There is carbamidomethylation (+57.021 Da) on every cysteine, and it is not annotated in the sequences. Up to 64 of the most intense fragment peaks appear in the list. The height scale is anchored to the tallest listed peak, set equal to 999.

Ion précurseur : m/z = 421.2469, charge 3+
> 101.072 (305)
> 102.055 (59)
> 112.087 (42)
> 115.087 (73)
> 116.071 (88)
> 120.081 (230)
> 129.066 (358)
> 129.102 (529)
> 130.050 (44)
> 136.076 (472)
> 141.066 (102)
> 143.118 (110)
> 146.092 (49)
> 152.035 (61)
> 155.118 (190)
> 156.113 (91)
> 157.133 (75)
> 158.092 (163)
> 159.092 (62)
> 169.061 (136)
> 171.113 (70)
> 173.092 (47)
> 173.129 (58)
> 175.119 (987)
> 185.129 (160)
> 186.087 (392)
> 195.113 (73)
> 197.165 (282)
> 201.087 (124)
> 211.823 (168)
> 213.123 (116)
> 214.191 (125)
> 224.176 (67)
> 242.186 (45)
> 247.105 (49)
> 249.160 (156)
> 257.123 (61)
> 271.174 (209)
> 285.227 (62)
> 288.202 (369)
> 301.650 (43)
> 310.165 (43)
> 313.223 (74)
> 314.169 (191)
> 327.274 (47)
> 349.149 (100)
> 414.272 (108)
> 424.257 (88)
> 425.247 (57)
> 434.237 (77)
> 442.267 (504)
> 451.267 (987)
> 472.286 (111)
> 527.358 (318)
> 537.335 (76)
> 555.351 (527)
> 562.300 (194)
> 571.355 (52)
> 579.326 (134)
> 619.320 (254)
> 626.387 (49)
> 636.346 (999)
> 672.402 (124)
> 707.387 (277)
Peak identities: 636.35 y5; 175.12 y1; 451.27 y3; 555.35 b5; 442.27 b4; 136.08 imm. Y; 186.09 GQ internal; 288.20 y2; 129.07 AG internal; 527.36 a5; 101.07 imm. Q; 707.39 y6; 619.32 y5-NH3; 271.17 y2-NH3; 562.30 y4-NH3; 314.17 IAE internal; 158.09 y1-NH3; 185.13 IA internal; 579.33 y4; 214.19 a2; 201.09 AE internal; 213.12 b4-NH3²⁺; 414.27 a4; 349.15 GQY internal; 424.26 b4-H2O; 434.24 y3-NH3; 537.34 b5-H2O; 157.13 IA-CO internal; 313.22 b3; 224.18 b2-H2O; 285.23 a3; 257.12 AGQ internal; 102.06 imm. E; 626.39 b6; 173.09 AE-CO internal; 242.19 b2; 310.17 y5-NH3²⁺; 112.09 imm. R-NH3
Candidate: KIAEIAGQYLR, probability 75%; alternatively KLAEIAGQYLR, probability 20%

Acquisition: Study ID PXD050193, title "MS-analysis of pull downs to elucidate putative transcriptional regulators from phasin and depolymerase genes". Sample origin: Cupriavidus necator H16. Experimental condition: strain: Re2058/pCB113 (derived from H16); material: promoter pull-down eluate from crude protein extract; medium: mineral salts medium with canola oil and urea; treatment: promoter DNA pull-down. Digestion enzyme: trypsin. The instrument in this experiment was Q Exactive HF. Charge deconvolution was applied to those fragments whose charge was readable.